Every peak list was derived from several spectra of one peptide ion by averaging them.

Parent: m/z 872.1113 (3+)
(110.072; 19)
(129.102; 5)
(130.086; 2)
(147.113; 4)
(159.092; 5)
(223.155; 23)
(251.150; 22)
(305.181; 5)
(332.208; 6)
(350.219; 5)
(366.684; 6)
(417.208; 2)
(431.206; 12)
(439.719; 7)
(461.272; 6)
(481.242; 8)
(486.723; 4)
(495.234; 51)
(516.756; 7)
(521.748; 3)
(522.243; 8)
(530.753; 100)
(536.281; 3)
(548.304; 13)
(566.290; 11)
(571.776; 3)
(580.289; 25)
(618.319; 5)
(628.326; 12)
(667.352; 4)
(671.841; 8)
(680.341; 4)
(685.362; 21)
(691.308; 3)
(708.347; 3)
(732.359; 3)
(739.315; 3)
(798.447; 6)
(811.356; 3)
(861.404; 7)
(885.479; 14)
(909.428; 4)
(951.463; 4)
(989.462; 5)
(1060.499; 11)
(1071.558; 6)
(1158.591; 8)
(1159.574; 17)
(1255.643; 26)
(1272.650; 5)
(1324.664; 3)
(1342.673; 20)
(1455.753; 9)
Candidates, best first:
  HIVMHNEQAVISPSWSIHSGVGTK 0.99
Modifications: none; Formula: C115H180N34O34S; Explained intensity: 91%; Taxon: Escherichia coli; Residues the ladder does not order: H1-I2, M4-H5, G20-V21, G22-T23
Assigned peaks:
110.072 imm H
129.102 y1-H2O
130.086 y1-NH3
147.113 y1
159.092 imm W
223.155 a2
251.150 b2
305.181 y3
332.208 b3-H2O
350.219 b3
366.684 b6++
431.206 b7++
461.272 y5
486.723 b8-NH3++
495.234 b8++
521.748 b9-H2O++
522.243 b9-NH3++
530.753 b9++
536.281 y10++
548.304 y6
571.776 b10-NH3++
580.289 b10++
618.319 b5
628.326 y12++
667.352 y7-H2O
671.841 y13++
680.341 b12++
685.362 y7
708.347 int. PSWSIH
732.359 b6
798.447 y8
861.404 b7
885.479 y9
989.462 b8
1060.499 b9
1071.558 y10
1158.591 y11
1159.574 b10
1255.643 y12
1272.650 b11
1324.664 y13-H2O
1342.673 y13
1455.753 y14

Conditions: The biological material was derived from Escherichia coli. Note that fragmentation was by HCD.